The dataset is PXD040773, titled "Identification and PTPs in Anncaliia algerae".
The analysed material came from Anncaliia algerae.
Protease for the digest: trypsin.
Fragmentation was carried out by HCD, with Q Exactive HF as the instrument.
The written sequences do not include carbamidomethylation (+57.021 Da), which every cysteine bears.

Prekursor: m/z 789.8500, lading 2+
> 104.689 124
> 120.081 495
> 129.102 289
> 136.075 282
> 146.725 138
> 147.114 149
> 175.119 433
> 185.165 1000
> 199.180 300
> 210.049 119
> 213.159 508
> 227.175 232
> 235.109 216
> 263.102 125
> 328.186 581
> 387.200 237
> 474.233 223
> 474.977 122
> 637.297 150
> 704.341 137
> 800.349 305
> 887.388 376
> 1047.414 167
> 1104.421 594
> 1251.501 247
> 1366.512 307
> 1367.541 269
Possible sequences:
#1 VLDFGCSYYSPDR, 99%
Modified residues: only the fixed ones
Molecular formula: C70H99N17O23S
Backbone bonds with an ion: 10 of 12
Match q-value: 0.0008
Source protein: Serine/threonine protein kinase (H312_00807, A0A059F3T2)
Residues: 154-166
Measured neutral mass: 1577.685 Da
Marked peaks:
| m/z | ion |
|---|---|
| 175.119 | y1+ +R |
| 387.200 | y3+ +PD |
| 474.233 | y4+ +S |
| 637.297 | y5+ +Y |
| 800.349 | y6+ +Y |
| 887.388 | y7+ +S |
| 1047.414 | y8+ +C |
| 1104.421 | y9+ +G |
| 1251.501 | y10+ +F |
| 1366.512 | y11+ +D |
| 213.159 | b2+ +VL |
| 328.186 | b3+ +D |
| 185.165 | a2+ |
| 235.109 | internal DF-CO |
| 263.102 | internal DF |
| 120.081 | F immonium |
| 136.075 | Y immonium |